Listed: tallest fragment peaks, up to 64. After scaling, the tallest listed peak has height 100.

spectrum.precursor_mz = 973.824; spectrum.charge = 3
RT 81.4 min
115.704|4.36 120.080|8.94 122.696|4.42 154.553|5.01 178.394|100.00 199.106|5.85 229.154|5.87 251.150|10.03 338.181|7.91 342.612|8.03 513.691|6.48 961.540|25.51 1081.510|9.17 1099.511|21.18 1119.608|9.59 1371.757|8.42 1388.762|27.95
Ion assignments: 961.54 y9, 1119.61 y11, 1388.76 y14, 251.15 b2, 338.18 b3, 1099.51 b10, 1081.51 b10-H2O, 199.11 internal TP, 120.08 imm F
Match: HLSFDVDGLDPSFTPATGTPVVGGLTYR
Reliability: 60%
Precursor neutral mass: 2918.450 Da

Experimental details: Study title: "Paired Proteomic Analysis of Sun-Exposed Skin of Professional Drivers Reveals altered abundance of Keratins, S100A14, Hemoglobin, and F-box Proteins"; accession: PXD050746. The specimen is from Homo sapiens. Paired proteomic study of facial skin from professional drivers, whose one side of the face receives more sun through the vehicle window than the other. Each participant gave one sample from each side of the face; this dataset is the validation cohort of seven bus drivers, compared to an earlier cohort measured on another instrument. Recorded for this sample: material: facial skin (microdermabrasion sample). Enzyme: trypsin. Tandem mass spectra were obtained on Orbitrap Fusion Lumos by means of HCD fragmentation.